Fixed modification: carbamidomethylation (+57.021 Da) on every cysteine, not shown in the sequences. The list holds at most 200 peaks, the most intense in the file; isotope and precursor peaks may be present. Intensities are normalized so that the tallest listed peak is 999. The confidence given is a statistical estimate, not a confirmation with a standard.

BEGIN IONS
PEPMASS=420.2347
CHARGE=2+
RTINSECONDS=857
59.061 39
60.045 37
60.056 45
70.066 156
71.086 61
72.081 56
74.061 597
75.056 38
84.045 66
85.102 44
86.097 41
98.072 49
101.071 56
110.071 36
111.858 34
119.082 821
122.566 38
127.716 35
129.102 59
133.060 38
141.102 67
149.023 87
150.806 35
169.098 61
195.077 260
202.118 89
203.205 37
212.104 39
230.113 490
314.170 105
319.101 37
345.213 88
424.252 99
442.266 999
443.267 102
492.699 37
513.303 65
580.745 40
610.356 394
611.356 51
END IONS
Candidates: {"TQPAPPTK": "99%"}
Modified residues: none
Formula: C37H62N10O12
Calculated mass: 838.4549 Da
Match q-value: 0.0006
Protein: Cna protein B-type domain protein (HMP0721_0591, E6MF08)
Protein positions: 138-145
Taxon: Pseudoramibacter alactolyticus
Observed mass: 838.455 Da
Residues the ladder does not order: T1-Q2, P6-K8
Fragment assignments:
ion	m/z
y3	345.213
y4	442.266
y5	513.303
y6	610.356
b2	230.113
y1-H2O	129.102
y4-H2O	424.252
b2-H2O	212.104
a1	74.061
a2	202.118
int. PA-CO	141.102
int. PA	169.098
Imm-P	70.066
Imm-Q-NH3	84.045
Imm-Q	101.071
y4 iso1	443.267
y6 iso1	611.356

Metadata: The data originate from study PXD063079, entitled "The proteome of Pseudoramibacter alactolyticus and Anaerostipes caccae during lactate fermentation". Species in the dataset: Anaerostipes caccae and Pseudoramibacter alactolyticus. Digestion: trypsin. The instrument in this experiment was Q Exactive; ions were fragmented by HCD.